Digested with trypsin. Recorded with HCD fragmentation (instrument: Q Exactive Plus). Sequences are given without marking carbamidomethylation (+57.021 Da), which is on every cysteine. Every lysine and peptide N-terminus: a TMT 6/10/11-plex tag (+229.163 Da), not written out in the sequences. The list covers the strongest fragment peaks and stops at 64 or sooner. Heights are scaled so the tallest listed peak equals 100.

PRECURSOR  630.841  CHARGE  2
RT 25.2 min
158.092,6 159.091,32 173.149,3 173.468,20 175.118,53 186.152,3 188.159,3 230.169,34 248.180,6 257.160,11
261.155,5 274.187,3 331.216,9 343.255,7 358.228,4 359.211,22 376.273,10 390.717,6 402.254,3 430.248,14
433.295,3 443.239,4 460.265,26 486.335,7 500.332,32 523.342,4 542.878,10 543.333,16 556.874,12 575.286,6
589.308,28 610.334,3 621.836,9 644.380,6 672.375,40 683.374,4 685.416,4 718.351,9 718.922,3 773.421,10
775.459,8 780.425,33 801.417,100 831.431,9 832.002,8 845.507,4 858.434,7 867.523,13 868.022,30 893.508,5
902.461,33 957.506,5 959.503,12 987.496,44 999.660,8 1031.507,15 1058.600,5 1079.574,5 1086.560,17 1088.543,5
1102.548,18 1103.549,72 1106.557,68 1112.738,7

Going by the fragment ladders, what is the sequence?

The neutral mass is 1259.667 Da for the 2+ precursor at m/z 630.841.

The y series goes from the C-terminus, and its starting value is water plus a proton (19.018):
y1 175.118: +156.100 = R
y2 274.187: +99.069 = V
y3 460.265: +186.078 = W
y4 589.308: +129.043 = E
y5 718.351: +129.043 = E
y6 831.431: +113.080 = L/I
From the last y ion to the whole peptide (MH+): 429.24 = a gap that could be A + E, after taking off the terminal +229.16

b-ion series, N-terminus onward, starting at 1.007 (a proton):
b1 359.211: +358.204 = E with the terminal +229.16
b2 430.248: +71.037 = A
b3 543.333: +113.085 = L/I
b4 672.375: +129.042 = E
b5 801.417: +129.042 = E
b6 987.496: +186.079 = W
b7 1086.560: +99.064 = V
MH+ less water exceeds the last b ion by 156.10, corresponding to R

The peptide that matches is EALEEWVR, with a calculated mass of 1259.671 Da. The masses do not tell L from I, so that choice is not read from the ladders.

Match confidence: almost certain, 99%
Fragment ions:
- 158.092: y1-NH3
- 159.091: imm(W)
- 175.118: y1
- 230.169: intact tag
- 257.160: y2-NH3
- 274.187: y2
- 331.216: a1
- 359.211: b1
- 402.254: a2
- 430.248: b2
- 443.239: y3-NH3
- 460.265: y3
- 543.333: b3
- 589.308: y4
- 621.836: p-H2O(2+)
- 644.380: a4
- 672.375: b4
- 718.351: y5
- 773.421: a5
- 801.417: b5
- 831.431: y6
- 959.503: a6
- 987.496: b6
- 1086.560: b7